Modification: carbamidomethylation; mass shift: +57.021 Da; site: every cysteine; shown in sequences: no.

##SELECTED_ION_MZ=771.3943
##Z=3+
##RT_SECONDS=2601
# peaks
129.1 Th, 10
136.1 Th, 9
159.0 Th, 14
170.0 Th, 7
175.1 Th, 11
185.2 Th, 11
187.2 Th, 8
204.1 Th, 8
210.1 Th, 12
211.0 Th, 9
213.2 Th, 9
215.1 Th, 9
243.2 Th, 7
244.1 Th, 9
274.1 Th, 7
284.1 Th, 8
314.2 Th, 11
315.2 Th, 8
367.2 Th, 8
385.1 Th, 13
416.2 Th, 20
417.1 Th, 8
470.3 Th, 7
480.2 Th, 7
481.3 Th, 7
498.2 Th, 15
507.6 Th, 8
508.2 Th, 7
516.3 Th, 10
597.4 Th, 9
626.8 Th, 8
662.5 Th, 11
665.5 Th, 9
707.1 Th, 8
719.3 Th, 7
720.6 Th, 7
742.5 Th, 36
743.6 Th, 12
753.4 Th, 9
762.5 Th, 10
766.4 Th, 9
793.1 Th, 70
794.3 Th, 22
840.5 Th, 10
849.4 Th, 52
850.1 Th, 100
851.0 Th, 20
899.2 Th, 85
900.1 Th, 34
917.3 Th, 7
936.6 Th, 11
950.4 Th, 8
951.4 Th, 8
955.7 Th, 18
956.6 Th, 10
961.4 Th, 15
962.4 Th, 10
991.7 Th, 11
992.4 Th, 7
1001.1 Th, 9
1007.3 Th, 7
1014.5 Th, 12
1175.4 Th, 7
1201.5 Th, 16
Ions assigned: 175.1 [y1 +R], 416.2 [y3 +QI], 626.8 [y11++], 662.5 [y12++ +A], 742.5 [y13++ +C], 793.1 [y14++ +T], 849.4 [y15++ +L], 899.2 [y16++ +V], 955.7 [y17++ +L], 187.2 [b2 +EG], 516.3 [b5 +DTL], 766.4 [y6-H2O], 840.5 [y15-H2O++], 284.1 [b3-H2O], 385.1 [b4-H2O], 597.4 [b6-H2O], 159.0 [a2], 274.1 [a3], 498.2 [b5-H2O or y8++], 417.1 [y3 13C]
Possible sequences:
1) EGDTLVLTCAVTGNPRPN(deam)QIR (prob. 50%)
2) EGDTLVLTCAVTGN(deam)PRPNQIR (prob. 20%)
3) EGDTLVLTCAVTGNPRPNQ(deam)IR (prob. 15%)
The fragments leave the site open.
Protein's organism: Homo sapiens; Precursor neutral mass: 2311.161 Da

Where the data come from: The sample originates from Homo sapiens. Sample conditions: material: cerebrospinal fluid. Digested with trypsin. Spectra from Orbitrap Fusion Lumos, fragmentation method HCD. Fragment m/z values are accurate only to about 0.5.